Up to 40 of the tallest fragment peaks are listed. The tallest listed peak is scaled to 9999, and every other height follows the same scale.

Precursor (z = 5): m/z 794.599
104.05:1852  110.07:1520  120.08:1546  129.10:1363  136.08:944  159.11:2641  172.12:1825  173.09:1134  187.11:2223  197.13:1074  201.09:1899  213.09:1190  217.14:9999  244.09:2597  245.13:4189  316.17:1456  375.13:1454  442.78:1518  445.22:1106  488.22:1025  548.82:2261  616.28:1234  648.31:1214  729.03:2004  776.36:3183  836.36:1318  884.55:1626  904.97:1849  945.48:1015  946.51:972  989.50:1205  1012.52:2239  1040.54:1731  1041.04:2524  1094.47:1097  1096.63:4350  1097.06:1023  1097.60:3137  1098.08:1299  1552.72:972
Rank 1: MIAETSSGGVAANDVIVHITLHSLPFGGVGNSGMGSYHGK as its M+1 isotope [weak, 45%] / MIAETSSGGVAAN[Deamidated]DVIVHITLHSLPFGGVGNSGMGSYHGK [very weak, 15%]
Annotated peaks for the first candidate:
104.05 → immonium M
110.07 → immonium H
120.08 → immonium F
129.10 → y1-H2O
136.08 → immonium Y
173.09 → int(AE-CO)
187.11 → y2-NH3
201.09 → int(AE)
217.14 → a2
245.13 → b2
316.17 → b3
445.22 → b4
648.31 → y6
776.36 → y16 2+
1012.52 → y30 3+
1040.54 → b21 2+
1041.04 → b21 2+ isotope
1094.47 → y11

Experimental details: organism=Homo sapiens. The sample: material: cell line; clinical group: cervical cancer; strain: ME180C13. Proteins were cut into peptides with trypsin. Peptides were fragmented with HCD.